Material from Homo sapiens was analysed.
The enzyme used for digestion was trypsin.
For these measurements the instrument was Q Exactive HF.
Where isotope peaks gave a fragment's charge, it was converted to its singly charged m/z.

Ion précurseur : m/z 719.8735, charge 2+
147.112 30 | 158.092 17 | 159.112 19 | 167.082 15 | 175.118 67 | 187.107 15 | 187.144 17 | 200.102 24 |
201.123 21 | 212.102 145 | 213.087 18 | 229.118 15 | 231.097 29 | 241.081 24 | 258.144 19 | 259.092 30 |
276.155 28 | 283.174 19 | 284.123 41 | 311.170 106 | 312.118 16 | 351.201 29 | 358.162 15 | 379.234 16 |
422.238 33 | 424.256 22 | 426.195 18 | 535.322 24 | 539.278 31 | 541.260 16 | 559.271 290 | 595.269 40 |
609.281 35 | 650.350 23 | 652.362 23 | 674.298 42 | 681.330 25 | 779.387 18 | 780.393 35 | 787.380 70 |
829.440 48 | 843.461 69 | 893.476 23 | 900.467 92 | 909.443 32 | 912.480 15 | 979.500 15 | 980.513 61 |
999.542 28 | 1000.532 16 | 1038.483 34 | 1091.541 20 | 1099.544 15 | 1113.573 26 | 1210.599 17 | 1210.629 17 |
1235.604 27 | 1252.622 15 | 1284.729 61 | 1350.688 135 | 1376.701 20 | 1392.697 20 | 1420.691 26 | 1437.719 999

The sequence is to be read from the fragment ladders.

In neutral form, the 2+ precursor at m/z 719.8735 has a mass of 1437.732 Da.

We read the y series from the C-terminus, starting from water plus a proton (19.018):
y1 147.112: +128.094 = K
y2 276.155: +129.043 = E
y? 559.271: +283.116 = a gap that may be P + W (this step gives no order)
y? 674.298: +115.027 = D
y? 787.380: +113.082 = L/I
y? 900.467: +113.087 = L/I
y? 999.542: +99.075 = V
y? 1113.573: +114.031 = N
y? 1210.629: +97.056 = P
From the final y ion to the full peptide (MH+): 228.11 = a gap that may be D + L/I, or E + V, or M + P (this step gives no order)

Start at 1.007 (a proton) and follow the b series from the N-terminus:
b2 229.118: +228.111 = a gap that may be D + L/I, or E + V, or M + P (this step gives no order)
b? 539.278: +310.160 = unidentified residues
b? 652.362: +113.084 = L/I

Combined: <gap 228.111>PNVLLD<gap 283.116>EK. These steps give only the mass of each gap. Leu and Ile weigh the same, so both are written L.

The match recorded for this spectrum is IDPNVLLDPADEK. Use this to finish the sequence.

228.111 Da is ID, whose residues add up to 228.111.
283.116 Da is PAD, whose residues add up to 283.117.
Total: 1437.735 Da calculated, 1437.732 Da from the precursor.

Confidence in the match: 99%
Annotated peaks: 559.271 = y5, 311.170 = internal PNV, 900.467 = y8, 787.380 = y7, 674.298 = y6, 284.123 = internal DPA, 539.278 = b5, 147.112 = y1, 276.155 = y2, 999.542 = y9, 1113.573 = y10, 652.362 = b6, 424.256 = internal PNVL, 201.123 = a2, 258.144 = y2-H2O, 426.195 = internal DPNV, 1210.629 = y11, 541.260 = y5-H2O, 229.118 = b2